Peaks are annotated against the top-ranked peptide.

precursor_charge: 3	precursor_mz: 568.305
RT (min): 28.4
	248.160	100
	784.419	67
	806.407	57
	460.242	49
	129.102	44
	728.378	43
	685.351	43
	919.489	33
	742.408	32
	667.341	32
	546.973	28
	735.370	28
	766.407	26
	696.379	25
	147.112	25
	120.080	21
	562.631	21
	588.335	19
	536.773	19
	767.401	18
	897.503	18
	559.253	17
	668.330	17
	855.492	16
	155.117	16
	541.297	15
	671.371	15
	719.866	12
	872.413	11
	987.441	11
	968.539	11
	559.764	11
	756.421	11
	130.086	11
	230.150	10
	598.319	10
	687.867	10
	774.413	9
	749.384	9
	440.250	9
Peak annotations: y1-H2O 129.102 | y1-NH3 130.086 | y1 147.112 | b1 155.117 | y2-H2O 230.150 | y2 248.160 | b4 440.250 | y4 460.242 | b5 541.297 | prec-CH4SO^3+ 546.973 | prec-NH3^3+ 562.631 | y5 588.335 | b6 598.319 | b7-H2O 667.341 | b7-NH3 668.330 | y6-CH4SO 671.371 | b7 685.351 | b14-NH3^2+ 719.866 | b14^2+ 728.378 | y6 735.370 | y7-CH4SO 742.408 | a8 756.421 | b8-H2O 766.407 | b8 784.419 | y7 806.407 | y8-CH4SO 855.492 | b9 897.503 | y8 919.489 | b10 968.539
Call: [+26.0157]-KGDLTGSVLAM[+15.9949]KPDTK
Est. probability: 90%
Other candidates: none in contention
PTMs: an acetaldehyde adduct on the N-terminus and oxidation on M11 | Monoisotopic mass: 1701.8971 Da | Share of listed intensity explained: 83% | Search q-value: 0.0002 | Residues the ladder does not order: G2-L4, P13-D14

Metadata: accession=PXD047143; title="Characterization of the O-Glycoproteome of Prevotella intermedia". The sample derives from Prevotella intermedia ATCC 25611 = DSM 20706. Experimental condition: strain: ATCC 25611. The sample was digested using trypsin. Measured on Orbitrap Fusion Lumos.